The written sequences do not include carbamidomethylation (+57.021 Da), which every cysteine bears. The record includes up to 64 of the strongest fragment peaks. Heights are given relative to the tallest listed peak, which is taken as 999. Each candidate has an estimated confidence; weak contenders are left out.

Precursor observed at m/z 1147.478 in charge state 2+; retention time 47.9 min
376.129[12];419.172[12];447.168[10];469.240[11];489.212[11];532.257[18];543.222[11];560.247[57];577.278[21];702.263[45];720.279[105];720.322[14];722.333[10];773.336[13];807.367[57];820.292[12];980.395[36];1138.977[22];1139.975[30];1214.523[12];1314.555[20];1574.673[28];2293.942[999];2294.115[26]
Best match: LCTNACPYTDQYSNCADLK, probability 0.90
Mods: only the fixed ones
Chemical formula: C94H144N26O35S3
Monoisotopic mass: 2292.9450 Da
Bond coverage: 5 of 18
Protein: Cysteine-rich venom protein-like (LOC116066463, A0A8C9WVQ1)
Neutral mass: 2292.941 Da
Peak identities: int(CTN) = 376.129, int(CTNA) = 447.168, b4 = 489.212, a5 = 532.257, b5-NH3 = 543.222, b5 = 560.247, b6-H2O = 702.263, b6 = 720.279, y7 = 807.367, b8 = 980.395, precursor-NH3++ = 1138.977, y11 = 1314.555, y13 = 1574.673, precursor = 2293.942

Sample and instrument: Digestion: trypsin. The measurements were made on timsTOF Pro.